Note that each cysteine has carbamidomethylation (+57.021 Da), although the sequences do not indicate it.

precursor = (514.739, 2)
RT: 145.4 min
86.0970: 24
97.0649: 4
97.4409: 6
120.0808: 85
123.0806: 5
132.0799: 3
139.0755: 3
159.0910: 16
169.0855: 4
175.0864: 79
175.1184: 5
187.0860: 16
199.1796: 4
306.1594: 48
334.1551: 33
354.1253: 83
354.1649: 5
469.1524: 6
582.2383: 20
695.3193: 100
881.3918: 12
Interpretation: FWGGDHPGR (90%)
Chemical formula: C47H61N15O12; Calculated monoisotopic mass: 1027.4624 Da; Matched intensity: 53%; Source protein: Zinc finger protein 629 (Zfp629, A0A087WR77); Protein's organism: Mus musculus; Order taken from the database: G3-G8
Fragment ions: y7 (695.3193), imm(F) (120.0808), a2 (306.1594), b2 (334.1551), imm(W) (159.0910), y8 (881.3918), y1 (175.1184)

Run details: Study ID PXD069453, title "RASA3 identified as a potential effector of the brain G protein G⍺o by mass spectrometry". The material is from Mus musculus. Sample conditions: material: whole brain lysate immunoprecipitate; treatment: control IgG IP; extract: gel plug in-gel tryptic digest. The peptides come from proteins digested with trypsin. Instrument for these spectra: Q Exactive Plus.